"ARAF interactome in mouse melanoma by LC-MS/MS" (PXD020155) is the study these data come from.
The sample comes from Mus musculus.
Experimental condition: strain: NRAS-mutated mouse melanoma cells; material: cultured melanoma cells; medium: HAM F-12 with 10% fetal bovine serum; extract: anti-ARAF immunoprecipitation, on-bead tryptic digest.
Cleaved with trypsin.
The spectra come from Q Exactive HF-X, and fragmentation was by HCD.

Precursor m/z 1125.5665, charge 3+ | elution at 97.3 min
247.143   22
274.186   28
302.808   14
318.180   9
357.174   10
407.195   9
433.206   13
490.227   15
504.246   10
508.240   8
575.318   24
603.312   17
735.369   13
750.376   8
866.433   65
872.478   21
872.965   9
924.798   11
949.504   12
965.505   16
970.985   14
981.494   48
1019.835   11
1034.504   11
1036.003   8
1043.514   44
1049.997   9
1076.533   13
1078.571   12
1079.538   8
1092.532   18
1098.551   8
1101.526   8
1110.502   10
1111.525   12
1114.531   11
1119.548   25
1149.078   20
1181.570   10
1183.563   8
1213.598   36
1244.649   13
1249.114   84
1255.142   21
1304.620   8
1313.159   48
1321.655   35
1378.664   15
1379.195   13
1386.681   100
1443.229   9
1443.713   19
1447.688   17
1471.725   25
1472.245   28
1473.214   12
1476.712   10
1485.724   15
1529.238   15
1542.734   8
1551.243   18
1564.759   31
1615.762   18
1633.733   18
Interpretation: FVADGIFKAELNEFLTRELAEDGYSGVEVR, 90%
PTMs: none
Molecular formula: C152H232N38O49
Matched intensity: 62%
Bond coverage: 14 of 29
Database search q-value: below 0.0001
From protein: Small ribosomal subunit protein uS3 (Rps3, P62908)
Organism: Mus musculus
Precursor neutral mass: 3373.678 Da
Interpreted peaks:
y2 +VR 274.186
y8 866.433
y10 +ED 1110.502
y17++ 970.985
y19++ +NE 1092.532
y20++ +L 1149.078
y21++ +E 1213.598
y22++ +A 1249.114
y23++ +K 1313.159
y24++ +F 1386.681
y25++ +I 1443.229
y26++ +G 1471.725
y27++ +D 1529.238
y27+++ 1019.835
y28++ +A 1564.759
y28+++ 1043.514
b2 +FV 247.143
b3 +A 318.180
b4 +D 433.206
b5 +G 490.227
b6 +I 603.312
b7 +F 750.376
b9 +KA 949.504
b10 +E 1078.571
b22++ 1255.142
b28++ 1551.243
b28-NH3++ 1542.734
a6 575.318
parent-H2O+++ 1119.548
internal ELN 357.174
internal LNEF 504.246